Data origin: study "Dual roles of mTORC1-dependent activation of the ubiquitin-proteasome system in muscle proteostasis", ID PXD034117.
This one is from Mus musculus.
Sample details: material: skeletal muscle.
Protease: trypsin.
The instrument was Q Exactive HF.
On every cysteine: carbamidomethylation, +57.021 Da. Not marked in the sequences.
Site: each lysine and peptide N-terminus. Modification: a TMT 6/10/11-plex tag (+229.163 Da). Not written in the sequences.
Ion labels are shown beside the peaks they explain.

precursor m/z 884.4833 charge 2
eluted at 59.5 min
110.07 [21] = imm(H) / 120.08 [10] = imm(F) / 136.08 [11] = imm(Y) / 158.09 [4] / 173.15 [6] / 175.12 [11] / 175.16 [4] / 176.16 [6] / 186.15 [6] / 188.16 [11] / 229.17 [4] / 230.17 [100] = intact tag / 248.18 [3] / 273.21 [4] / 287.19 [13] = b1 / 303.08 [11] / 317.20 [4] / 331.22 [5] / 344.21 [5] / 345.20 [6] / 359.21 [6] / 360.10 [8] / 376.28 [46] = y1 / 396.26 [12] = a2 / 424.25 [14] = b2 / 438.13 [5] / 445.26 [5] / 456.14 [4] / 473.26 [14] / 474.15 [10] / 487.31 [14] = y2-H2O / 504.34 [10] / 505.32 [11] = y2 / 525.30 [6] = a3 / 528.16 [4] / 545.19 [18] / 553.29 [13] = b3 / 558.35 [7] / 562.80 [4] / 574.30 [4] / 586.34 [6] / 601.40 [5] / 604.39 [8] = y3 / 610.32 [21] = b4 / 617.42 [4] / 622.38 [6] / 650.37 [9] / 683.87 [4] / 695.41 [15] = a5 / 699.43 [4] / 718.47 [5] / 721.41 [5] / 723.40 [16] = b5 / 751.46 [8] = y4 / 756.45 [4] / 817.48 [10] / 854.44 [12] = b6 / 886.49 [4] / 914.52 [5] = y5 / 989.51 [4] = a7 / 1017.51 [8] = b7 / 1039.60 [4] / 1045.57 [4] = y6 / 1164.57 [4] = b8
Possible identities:
#1 GHEGIMYFVEK (0.99)
Bonds covered: 10 of 10
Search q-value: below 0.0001
Measured neutral mass: 1766.952 Da
Order taken from the database: none